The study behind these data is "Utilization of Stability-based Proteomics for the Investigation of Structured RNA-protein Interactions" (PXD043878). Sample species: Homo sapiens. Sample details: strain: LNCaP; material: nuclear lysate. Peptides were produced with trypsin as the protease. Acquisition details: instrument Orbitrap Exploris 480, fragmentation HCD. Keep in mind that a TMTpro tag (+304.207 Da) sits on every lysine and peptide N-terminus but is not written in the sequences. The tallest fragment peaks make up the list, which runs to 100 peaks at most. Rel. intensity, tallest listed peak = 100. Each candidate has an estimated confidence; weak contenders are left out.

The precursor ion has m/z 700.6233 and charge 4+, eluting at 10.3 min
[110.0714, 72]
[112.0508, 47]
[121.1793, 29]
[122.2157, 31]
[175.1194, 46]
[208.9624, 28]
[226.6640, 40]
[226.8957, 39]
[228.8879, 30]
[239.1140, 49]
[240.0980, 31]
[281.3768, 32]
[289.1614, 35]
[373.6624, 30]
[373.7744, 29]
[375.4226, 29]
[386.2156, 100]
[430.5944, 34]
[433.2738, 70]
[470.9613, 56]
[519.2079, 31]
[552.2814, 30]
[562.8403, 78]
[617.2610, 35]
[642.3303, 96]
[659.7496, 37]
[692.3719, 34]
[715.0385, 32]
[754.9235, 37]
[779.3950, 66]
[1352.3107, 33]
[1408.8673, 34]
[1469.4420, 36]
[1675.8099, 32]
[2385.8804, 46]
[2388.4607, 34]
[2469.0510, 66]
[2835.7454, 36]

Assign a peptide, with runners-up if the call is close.
  QMQKQQQQQQQHQQPNR - 99%

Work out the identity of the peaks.
110.0714: H immonium, 175.1194: y1, 289.1614: y2, 386.2156: y3, 433.2738: b1, 562.8403: b4 2+, 642.3303: y5, 692.3719: b3, 754.9235: b7 2+, 779.3950: y6, 1675.8099: y13